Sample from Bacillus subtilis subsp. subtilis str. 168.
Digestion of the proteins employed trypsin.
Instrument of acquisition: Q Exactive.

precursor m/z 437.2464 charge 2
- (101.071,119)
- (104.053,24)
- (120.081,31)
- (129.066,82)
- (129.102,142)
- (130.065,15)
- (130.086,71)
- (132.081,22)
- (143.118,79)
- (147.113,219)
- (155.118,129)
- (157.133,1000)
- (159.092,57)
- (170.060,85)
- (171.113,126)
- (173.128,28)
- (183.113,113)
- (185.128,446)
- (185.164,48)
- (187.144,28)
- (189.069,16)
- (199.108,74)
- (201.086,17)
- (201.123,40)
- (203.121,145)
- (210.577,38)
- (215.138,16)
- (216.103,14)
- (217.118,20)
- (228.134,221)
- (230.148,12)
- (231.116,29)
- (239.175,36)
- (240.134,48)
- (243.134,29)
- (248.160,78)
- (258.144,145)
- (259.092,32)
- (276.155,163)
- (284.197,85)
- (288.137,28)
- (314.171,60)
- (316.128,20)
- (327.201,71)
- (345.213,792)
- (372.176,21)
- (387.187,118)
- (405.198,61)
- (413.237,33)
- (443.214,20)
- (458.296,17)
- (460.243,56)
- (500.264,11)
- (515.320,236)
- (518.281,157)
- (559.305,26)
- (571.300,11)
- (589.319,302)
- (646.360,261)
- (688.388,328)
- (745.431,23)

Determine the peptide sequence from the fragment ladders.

The 2+ precursor ion, m/z 437.2464, has neutral mass 872.478 Da.

The y ladder begins at 19.018 (water plus a proton) and is read from the C-terminus:
y1 147.113: +128.095 = K
y2 248.160: +101.047 = T
y3 345.213: +97.053 = P
y4 458.296: +113.083 = L/I
y5 515.320: +57.024 = G
y6 646.360: +131.040 = M
y7 745.431: +99.071 = V
Spacing between the final y ion and MH+: 128.05 = a gap, perhaps Q, or A + G

b-ion series, N-terminus onward, starting at 1.007 (a proton):
b(n) 129.066: +128.059 = a gap, perhaps Q, or A + G
b(n) 228.134: +99.068 = V

Combined: [128.059]VMGLPTK. These steps give only the mass of each gap. L = Leu or Ile.

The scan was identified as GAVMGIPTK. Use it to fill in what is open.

GA accounts for the 128.059 gap (calc. 128.059).
Whole peptide: calculated 872.479 Da, measured 872.478.

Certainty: 99%
Fragment assignments: 147.113: y1; 248.160: y2; 345.213: y3; 458.296: y4; 515.320: y5; 646.360: y6; 745.431: y7; 129.066: b2; 228.134: b3; 129.102: y1-H2O; 130.086: y1-NH3; 230.148: y2-H2O; 327.201: y3-H2O; 101.071: a2; 288.137: internal VMG; 104.053: imm(M)